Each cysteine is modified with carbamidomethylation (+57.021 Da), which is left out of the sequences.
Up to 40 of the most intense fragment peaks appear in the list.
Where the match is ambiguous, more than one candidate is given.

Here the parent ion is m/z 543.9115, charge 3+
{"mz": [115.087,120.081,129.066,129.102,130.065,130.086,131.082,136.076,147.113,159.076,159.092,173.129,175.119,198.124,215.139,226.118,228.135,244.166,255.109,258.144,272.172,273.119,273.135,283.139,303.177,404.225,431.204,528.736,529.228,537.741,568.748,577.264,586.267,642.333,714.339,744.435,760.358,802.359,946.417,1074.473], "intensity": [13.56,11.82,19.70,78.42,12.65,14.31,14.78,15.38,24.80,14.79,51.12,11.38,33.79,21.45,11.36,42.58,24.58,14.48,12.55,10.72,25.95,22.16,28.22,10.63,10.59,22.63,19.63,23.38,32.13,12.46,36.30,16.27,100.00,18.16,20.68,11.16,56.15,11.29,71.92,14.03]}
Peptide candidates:
1. ASNWPQGSCTHTQR | 99%
Modifications: only the fixed ones | Molecular formula: C66H100N24O23S | Precursor mass error: +0.8 ppm | Intensity explained: 55% | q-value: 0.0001 | Measured neutral mass: 1628.713 Da
Assignments: y10^2 586.27, y8 946.42, Imm-W 159.09, internal PQ 226.12, y1 175.12, y9-NH3^2 529.23, y9-H2O^2 528.74, y3 404.23, b3 273.12, internal PQ-CO 198.12, y5 642.33, y10-H2O^2 577.26, b2 159.08, a2 131.08, y9 1074.47, b3-H2O 255.11, y9^2 537.74, y6 802.36, internal PQG 283.14, y2 303.18

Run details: Species sampled: Sparus aurata. Protease used: trypsin. What were the spectra measured on? Q Exactive.